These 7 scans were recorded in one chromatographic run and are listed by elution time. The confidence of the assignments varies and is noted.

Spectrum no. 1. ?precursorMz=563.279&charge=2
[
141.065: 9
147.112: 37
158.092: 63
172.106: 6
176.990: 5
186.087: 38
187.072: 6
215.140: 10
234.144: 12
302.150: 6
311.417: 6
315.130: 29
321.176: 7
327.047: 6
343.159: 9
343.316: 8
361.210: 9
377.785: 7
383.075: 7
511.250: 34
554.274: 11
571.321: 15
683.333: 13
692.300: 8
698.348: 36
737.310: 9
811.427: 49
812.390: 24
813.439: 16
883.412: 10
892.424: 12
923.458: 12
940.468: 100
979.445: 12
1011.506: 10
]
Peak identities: none
Best match: not identified

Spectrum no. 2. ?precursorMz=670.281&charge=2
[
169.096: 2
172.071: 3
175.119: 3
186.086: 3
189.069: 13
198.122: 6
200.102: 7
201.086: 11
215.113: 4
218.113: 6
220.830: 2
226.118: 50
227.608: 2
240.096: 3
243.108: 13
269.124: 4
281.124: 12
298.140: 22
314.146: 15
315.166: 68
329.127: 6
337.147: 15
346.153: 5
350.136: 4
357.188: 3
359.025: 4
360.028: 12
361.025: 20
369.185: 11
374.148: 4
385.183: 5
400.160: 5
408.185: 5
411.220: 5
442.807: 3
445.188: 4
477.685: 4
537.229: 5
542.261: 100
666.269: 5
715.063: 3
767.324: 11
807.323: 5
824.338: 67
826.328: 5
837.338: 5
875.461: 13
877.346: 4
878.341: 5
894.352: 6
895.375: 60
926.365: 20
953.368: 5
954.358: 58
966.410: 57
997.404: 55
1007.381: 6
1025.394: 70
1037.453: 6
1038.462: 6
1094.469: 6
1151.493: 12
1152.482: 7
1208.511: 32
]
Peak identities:
ion	m/z
internal-AP	169.096
internal-GGG	172.071
internal-GGA	186.086
b2	189.069
internal-PQ-28	198.122
y2-18	200.102
y2-17	201.086
y2	218.113
internal-PQ	226.118
internal-GGGA	243.108
y3-17	298.140
y3	315.166
a5	346.153
b5	374.148
b6	445.188
y5	537.229
y6	666.269
y7	767.324
y8	824.338
y9-17	878.341
y9	895.375
a11	926.365
b11	954.358
y10	966.410
a12	997.404
b12-18	1007.381
b12	1025.394
y11	1037.453
y11 M+1	1038.462
y12	1094.469
y13	1151.493
y14	1208.511
Best match: MGGGAAAGTEEAPQA + a sodium ion in place of a proton (+21.982 Da) (site open) (90%)
Species: Bdellovibrio bacteriovorus

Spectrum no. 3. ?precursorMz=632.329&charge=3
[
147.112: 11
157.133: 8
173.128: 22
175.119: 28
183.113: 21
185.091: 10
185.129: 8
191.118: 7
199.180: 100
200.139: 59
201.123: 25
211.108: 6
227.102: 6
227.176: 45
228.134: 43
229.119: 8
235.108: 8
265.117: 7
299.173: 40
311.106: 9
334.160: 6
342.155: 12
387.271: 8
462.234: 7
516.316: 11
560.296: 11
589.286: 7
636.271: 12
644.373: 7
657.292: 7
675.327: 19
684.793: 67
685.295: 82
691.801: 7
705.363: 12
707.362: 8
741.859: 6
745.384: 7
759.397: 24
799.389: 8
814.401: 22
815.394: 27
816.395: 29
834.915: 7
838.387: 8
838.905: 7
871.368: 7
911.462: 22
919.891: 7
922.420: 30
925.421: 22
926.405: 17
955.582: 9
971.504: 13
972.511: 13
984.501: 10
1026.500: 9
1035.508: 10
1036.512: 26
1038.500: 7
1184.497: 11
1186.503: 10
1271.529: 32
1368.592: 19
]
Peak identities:
ion	m/z
y1	175.119
a2	199.180
b2	227.176
internal-FGH	342.155
y3	387.271
y4	516.316
y5	644.373
y6	759.397
b8	911.462
y8	984.501
Best match: ILFGHLDDPQN(deam)QELVR (90%)
Stretches of unproven order: F3-D8, P9-Q10, L14-V15

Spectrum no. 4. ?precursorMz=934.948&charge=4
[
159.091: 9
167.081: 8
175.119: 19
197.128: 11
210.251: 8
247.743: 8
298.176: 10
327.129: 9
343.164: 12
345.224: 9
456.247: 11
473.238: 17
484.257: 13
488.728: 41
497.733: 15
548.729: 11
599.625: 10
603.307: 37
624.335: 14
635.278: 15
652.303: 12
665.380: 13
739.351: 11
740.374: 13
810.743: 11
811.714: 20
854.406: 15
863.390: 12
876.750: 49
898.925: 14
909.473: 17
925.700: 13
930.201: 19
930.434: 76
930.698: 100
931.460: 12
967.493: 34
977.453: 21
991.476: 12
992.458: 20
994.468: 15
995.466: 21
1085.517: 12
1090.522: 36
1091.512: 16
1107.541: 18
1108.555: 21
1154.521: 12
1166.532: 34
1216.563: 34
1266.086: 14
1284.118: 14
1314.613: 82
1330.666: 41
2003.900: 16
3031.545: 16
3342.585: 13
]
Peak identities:
ion	m/z
immonium W	159.091
y1	175.119
internal-PV	197.128
internal-PVT	298.176
b3-18	327.129
internal-IND	343.164
y3	345.224
internal-LIND	456.247
y8^2	484.257
b9-18^2	488.728
b9^2	497.733
y5	603.307
b6-17	635.278
b6	652.303
y6	740.374
y7	854.406
y22^3	876.750
parent-17^4	930.201
y8	967.493
y17^2	991.476
b9	994.468
b9 M+1	995.466
b10-17	1090.522
b10	1107.541
b30^3	1154.521
y20^2	1216.563
y21^2	1266.086
y22^2	1314.613
Best match: QESHGLINDIPVTWYADRDWANADLNHEEAVR at M+2 (90%)
Species: Bdellovibrio bacteriovorus; Stretches of unproven order: Q1-L6, I7-D9, T13-Y15, A16-D24

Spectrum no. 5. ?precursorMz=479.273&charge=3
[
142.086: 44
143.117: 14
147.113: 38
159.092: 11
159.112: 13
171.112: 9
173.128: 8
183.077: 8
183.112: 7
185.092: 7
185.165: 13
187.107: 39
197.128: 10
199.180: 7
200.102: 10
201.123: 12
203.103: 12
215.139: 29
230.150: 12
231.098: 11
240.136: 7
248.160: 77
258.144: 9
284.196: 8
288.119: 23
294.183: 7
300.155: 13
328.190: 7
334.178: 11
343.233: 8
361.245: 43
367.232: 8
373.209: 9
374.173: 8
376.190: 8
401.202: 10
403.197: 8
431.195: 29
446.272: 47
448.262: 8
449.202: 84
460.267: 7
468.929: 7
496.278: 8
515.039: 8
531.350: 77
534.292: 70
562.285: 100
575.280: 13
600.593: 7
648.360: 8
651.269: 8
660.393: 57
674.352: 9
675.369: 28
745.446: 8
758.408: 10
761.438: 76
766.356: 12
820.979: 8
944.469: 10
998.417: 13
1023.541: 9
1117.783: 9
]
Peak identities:
ion	m/z
internal-GI-28	143.117
y1	147.113
a1	159.112
internal-GI	171.112
internal-LT-18	197.128
internal-TE-28	203.103
internal-LT	215.139
y2-18	230.150
internal-TE	231.098
y2	248.160
internal-GII	284.196
internal-TEG	288.119
internal-EGI	300.155
b2	334.178
y3-18	343.233
y3	361.245
internal-LTEG	401.202
b3-18	431.195
b3	449.202
y5	531.350
a4	534.292
b4	562.285
y6	660.393
b5	675.369
b6-18	758.408
y7	761.438
b8-18	944.469
Best match: K(cm)FDILTEGIITK (75%)

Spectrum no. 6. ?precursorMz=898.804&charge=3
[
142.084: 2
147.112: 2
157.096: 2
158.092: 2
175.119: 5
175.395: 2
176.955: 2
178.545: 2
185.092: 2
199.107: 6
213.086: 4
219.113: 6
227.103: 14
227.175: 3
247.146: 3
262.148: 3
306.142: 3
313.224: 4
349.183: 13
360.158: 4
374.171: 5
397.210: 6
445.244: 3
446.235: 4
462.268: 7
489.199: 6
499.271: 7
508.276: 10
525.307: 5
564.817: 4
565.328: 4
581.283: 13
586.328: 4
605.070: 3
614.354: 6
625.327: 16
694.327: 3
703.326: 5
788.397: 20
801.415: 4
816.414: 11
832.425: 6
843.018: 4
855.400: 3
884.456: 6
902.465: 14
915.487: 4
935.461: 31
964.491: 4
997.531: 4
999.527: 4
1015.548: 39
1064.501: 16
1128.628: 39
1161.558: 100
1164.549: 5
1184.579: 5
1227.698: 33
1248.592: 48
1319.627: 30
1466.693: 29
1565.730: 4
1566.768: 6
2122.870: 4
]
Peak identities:
ion	m/z
internal-SP-28	157.096
y1-17	158.092
y1	175.119
internal-SP	185.092
internal-PE-28	199.107
internal-PD	213.086
internal-FA	219.113
internal-PE	227.103
internal-LL	227.175
internal-VF	247.146
y2	262.148
internal-FAS	306.142
b3	313.224
y3	349.183
internal-PDF	360.158
internal-PEF	374.171
internal-LAPD	397.210
y4-17	445.244
y4	462.268
internal-PDFE	489.199
b9-18^2	499.271
b9^2	508.276
b5	525.307
b10^2	564.817
y9^2	581.283
b11^2	614.354
y5	625.327
internal-PDFETL	703.326
y6	788.397
b7	801.415
b8-18	884.456
b8	902.465
y7	935.461
b9-18	997.531
b9	1015.548
y8	1064.501
b10	1128.628
y9	1161.558
b11	1227.698
y10	1248.592
y11	1319.627
y12	1466.693
Best match: KLAPDFETLLVFASPEFYYISSR at M+1 (99%)
Species: Bdellovibrio bacteriovorus; Stretches of unproven order: K1-A3, P4-D5, F6-E7

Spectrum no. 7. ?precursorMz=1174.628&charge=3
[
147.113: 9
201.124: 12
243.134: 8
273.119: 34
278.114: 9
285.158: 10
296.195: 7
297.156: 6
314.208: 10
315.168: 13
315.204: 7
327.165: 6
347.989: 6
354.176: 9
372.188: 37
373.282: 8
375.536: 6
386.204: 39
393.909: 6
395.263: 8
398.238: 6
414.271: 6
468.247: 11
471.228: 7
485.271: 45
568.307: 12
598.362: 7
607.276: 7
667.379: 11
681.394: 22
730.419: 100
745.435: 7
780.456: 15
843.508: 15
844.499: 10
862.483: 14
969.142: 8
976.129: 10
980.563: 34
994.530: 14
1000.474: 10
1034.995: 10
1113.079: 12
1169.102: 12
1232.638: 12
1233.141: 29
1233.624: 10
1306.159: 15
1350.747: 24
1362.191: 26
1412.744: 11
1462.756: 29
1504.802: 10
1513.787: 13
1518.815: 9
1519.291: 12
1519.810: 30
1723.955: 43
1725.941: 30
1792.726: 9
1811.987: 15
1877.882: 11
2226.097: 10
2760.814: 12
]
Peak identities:
ion	m/z
y1	147.113
b2	201.124
internal-LE	243.134
internal-SNA	273.119
internal-NAV	285.158
b3-18	297.156
internal-VLT	314.208
b3	315.168
internal-SNAV	372.188
y3	373.282
b4	386.204
internal-NAVL	398.238
b5-17	468.247
internal-LPME	471.228
b5	485.271
b6	598.362
b7-18	681.394
y6	730.419
b8-18	780.456
y7	843.508
y14^2	862.483
y8	980.563
y19^2	1113.079
y21-17^2	1232.638
y21-17^2 M+1	1233.141
y11	1350.747
y23^2	1362.191
y12	1513.787
y26^2	1518.815
y14	1723.955
Best match: ISNAVLTVLEQQGEDLSPLYEQIHLPMELLK at M+1 (65%); or ISNAVLTVLEQQ(deam)GEDLSPLYEQIHLPMELLK (20%); or ISNAVLTVLEQ(deam)QGEDLSPLYEQIHLPMELLK (15%)
The 1 Da shift has two readings: isotope or deamidation.
Species: Bdellovibrio bacteriovorus

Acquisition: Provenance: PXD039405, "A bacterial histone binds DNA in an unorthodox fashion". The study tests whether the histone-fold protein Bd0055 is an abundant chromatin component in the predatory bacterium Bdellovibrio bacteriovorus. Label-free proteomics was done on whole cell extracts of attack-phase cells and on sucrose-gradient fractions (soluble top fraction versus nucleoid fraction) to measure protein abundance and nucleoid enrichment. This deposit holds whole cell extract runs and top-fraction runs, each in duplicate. Conditions of this sample: organism: Bdellovibrio bacteriovorus; material: cells; extract: whole cell extract; method: Q Exactive, HCD, 120 min gradient. The proteins underwent trypsin digestion. Fragmentation by HCD.